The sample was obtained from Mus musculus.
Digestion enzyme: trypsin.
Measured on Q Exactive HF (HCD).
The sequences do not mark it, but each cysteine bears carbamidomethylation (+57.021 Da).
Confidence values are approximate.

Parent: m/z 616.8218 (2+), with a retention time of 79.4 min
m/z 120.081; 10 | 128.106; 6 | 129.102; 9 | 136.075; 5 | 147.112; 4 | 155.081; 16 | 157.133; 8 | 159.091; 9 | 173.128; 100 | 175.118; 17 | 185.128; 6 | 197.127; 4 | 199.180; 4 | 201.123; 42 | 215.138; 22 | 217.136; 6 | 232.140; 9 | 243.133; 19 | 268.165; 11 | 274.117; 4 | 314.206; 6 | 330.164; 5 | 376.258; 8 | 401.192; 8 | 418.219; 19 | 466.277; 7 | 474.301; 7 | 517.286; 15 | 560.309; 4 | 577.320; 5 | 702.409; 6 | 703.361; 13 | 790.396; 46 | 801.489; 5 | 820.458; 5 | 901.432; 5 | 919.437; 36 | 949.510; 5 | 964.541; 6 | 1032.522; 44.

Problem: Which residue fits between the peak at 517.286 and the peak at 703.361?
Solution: The spacing comes out at 186.075. That corresponds to tryptophan (W), residue mass 186.079.

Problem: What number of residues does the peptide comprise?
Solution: 10 residues in total.

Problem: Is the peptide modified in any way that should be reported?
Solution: No.

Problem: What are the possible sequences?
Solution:
- SILESWVWGR [secure]

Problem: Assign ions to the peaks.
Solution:
175.118: y1
232.140: y2
418.219: y3
517.286: y4
703.361: y5
790.396: y6
919.437: y7
1032.522: y8
201.123: b2
314.206: b3
401.192: y3-NH3
901.432: y7-H2O
173.128: a2
215.138: internal LE-CO
243.133: internal LE
274.117: internal SW
330.164: internal LES
159.091: immonium W